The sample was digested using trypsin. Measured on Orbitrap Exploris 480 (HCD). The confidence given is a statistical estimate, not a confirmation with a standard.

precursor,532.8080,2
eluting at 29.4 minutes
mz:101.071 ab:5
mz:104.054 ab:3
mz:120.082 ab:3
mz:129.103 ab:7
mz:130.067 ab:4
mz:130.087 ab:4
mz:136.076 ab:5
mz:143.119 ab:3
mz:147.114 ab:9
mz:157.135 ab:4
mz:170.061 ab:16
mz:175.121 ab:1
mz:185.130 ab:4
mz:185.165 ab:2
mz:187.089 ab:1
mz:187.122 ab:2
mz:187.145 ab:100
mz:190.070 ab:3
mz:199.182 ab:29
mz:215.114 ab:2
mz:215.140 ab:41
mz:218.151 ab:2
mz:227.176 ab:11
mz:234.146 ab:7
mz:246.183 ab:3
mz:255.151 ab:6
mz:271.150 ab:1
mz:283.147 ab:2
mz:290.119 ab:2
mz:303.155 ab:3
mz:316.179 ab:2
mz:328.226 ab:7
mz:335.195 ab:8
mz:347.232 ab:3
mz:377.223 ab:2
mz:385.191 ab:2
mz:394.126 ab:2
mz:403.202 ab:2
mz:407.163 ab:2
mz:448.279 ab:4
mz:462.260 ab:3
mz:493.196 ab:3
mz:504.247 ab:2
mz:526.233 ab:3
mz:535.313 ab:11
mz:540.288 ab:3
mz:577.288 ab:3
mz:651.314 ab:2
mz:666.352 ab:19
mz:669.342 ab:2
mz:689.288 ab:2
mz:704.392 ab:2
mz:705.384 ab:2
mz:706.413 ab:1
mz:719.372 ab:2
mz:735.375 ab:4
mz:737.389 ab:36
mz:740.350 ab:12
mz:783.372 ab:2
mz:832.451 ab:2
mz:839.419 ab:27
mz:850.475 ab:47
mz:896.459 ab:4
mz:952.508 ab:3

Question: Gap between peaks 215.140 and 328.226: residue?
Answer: The spacing comes out at 113.086. That corresponds to leucine or isoleucine (L/I), residue mass 113.084.

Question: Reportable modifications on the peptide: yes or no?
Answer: The answer is no.

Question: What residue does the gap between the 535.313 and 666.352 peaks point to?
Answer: A difference of 131.039 is observed; it matches methionine (M), residue mass 131.040.

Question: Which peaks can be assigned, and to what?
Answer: 147.114 -> y1, 234.146 -> y2, 335.195 -> y3, 448.279 -> y4, 535.313 -> y5, 666.352 -> y6, 737.389 -> y7, 850.475 -> y8, 215.140 -> b2, 328.226 -> b3, 129.103 -> y1-H2O, 130.087 -> y1-NH3, 187.145 -> a2, 157.135 -> int. LA-CO, 185.130 -> int. LA, 199.182 -> int. LL-CO, 227.176 -> int. LL, 290.119 -> int. AMS, 403.202 -> int. LAMS, 104.054 -> immonium M

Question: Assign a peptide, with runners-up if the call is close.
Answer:
1. TLLAMSLTSK - 99%

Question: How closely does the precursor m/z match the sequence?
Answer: theoretical_mz=532.8046; error=+6.3 ppm.

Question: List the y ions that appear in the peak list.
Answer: y1, y2, y3, y4, y5, y6, y7 and y8.

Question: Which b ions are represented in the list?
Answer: b2 and b3.